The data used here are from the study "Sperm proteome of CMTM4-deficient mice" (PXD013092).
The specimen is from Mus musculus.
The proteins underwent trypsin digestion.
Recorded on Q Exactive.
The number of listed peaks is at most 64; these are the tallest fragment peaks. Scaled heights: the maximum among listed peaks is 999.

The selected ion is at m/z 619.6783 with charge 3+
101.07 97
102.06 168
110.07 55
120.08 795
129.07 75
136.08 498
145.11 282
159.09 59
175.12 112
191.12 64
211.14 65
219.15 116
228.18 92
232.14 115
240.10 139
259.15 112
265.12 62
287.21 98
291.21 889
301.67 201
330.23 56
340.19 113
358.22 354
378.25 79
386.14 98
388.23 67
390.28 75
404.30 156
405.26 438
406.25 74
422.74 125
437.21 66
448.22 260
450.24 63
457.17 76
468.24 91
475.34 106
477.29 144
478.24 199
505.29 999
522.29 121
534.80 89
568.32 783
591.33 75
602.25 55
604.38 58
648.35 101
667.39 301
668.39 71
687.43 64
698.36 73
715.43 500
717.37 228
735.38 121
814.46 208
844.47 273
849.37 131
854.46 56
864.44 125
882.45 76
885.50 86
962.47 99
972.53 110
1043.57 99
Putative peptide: [iTRAQ4plex]-NVFPLEQAFVYNK[iTRAQ4plex]
Reliability: 99%
Chemical formula: C83[13C]6H133N19[15N]2O22
Precursor error: +2.9 ppm
Intensity explained: 65%
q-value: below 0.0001
Protein match: Alpha-N-acetylglucosaminidase (Naglu, O88325)
Taxon: Mus musculus
Observed mass: 1856.013 Da
Order not shown by the fragments: P4-L5
Ion assignments:
| m/z | ion |
|---|---|
| 291.21 | y1 |
| 405.26 | y2 |
| 568.32 | y3 |
| 667.39 | y4 |
| 814.46 | y5 |
| 885.50 | y6 |
| 259.15 | b1 |
| 358.22 | b2 |
| 505.29 | b3 |
| 715.43 | b5 |
| 844.47 | b6 |
| 972.53 | b7 |
| 1043.57 | b8 |
| 388.23 | y2-NH3 |
| 330.23 | a2 |
| 477.29 | a3 |
| 687.43 | a5 |
| 211.14 | internal-PL |
| 340.19 | internal-PLE |
| 468.24 | internal-PLEQ |
| 101.07 | imm. Q |
| 102.06 | imm. E |
| 120.08 | imm. F |
| 136.08 | imm. Y |
| 145.11 | whole tag |